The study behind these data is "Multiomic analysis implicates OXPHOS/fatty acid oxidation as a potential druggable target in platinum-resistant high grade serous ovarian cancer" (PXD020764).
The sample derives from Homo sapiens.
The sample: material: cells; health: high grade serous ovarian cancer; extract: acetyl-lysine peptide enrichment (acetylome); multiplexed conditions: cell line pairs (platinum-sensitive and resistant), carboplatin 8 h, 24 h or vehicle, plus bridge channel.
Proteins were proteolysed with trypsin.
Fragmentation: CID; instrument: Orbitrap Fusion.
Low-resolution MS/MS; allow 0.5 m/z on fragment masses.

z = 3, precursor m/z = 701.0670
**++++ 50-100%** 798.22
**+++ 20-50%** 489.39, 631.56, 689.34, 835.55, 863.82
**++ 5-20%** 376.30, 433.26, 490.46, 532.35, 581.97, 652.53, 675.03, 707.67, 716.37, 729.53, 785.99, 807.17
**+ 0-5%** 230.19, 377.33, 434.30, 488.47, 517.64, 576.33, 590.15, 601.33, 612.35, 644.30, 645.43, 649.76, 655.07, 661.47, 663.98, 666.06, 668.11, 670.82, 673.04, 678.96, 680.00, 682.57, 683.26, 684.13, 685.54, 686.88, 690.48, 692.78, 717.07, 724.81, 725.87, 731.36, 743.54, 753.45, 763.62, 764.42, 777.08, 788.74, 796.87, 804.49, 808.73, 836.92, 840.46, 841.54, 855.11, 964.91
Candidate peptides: {"[TMT6plex]-YEEIVK[Acetyl]EVSTYIK[TMT6plex]": "almost certain"}
Modified residues: a TMT 6/10/11-plex tag on the N-terminus, acetylation on K6 and a TMT 6/10/11-plex tag on K13 | Calculated monoisotopic mass: 2100.1760 Da | Mass error: +1.5 ppm | Bonds covered: 7 of 12 | Measured neutral mass: 2100.179 Da
Peak labels:
| m/z | ion |
|---|---|
| 376.30 | y1 |
| 489.39 | y2 |
| 652.53 | y3 |
| 753.45 | y4 |
| 840.46 | y5 |
| 517.64 | b6^2+ |
| 581.97 | b7^2+ |
| 631.56 | b8^2+ |
| 675.03 | b9^2+ |
| 807.17 | b11^2+ |
| 863.82 | b12^2+ |
| 666.06 | b9-18^2+ |
| 716.37 | b10-18^2+ |
| 798.22 | b11-18^2+ |
| 835.55 | a5 |
| 490.46 | y2 M+1 |
| 841.54 | y5 M+1 |